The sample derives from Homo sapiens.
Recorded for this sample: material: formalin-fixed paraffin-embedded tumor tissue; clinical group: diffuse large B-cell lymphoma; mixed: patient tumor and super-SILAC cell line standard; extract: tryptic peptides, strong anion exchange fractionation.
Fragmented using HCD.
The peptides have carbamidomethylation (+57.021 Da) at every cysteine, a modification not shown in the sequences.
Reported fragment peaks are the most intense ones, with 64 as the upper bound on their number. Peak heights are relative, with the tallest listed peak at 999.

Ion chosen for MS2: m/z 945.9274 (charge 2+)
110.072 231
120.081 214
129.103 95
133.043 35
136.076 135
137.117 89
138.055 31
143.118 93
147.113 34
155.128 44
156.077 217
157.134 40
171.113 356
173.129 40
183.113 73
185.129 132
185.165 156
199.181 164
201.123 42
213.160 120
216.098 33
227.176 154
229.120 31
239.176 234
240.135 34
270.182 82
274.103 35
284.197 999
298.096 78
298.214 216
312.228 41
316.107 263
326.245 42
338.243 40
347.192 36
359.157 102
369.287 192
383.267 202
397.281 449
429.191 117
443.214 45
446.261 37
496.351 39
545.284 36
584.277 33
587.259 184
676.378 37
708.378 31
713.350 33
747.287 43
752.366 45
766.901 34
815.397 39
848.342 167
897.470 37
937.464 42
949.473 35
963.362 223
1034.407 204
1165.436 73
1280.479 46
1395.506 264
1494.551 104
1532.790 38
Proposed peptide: VAILVDDMADTCGTICH (prob. 0.99)
Modified residues: only the fixed ones
Formula: C77H127N21O28S3
Error: +4.3 ppm
Intensity explained: 72%
Bond coverage: 14 of 16
Ion assignments:
m/z 156.077: y1
m/z 316.107: y2
m/z 429.191: y3
m/z 587.259: y5
m/z 747.287: y6
m/z 848.342: y7
m/z 963.362: y8
m/z 1034.407: y9
m/z 1165.436: y10
m/z 1280.479: y11
m/z 1395.506: y12
m/z 1494.551: y13
m/z 171.113: b2
m/z 284.197: b3
m/z 397.281: b4
m/z 496.351: b5
m/z 298.096: y2-H2O
m/z 143.118: a2
m/z 369.287: a4
m/z 157.134: internal AI-CO
m/z 185.129: internal AI
m/z 185.165: internal LV-CO
m/z 199.181: internal IL-CO
m/z 213.160: internal LV
m/z 227.176: internal IL
m/z 298.214: internal AIL
m/z 326.245: internal ILV
m/z 443.214: internal LVDD
m/z 110.072: Imm-H
m/z 133.043: Imm-C(cam)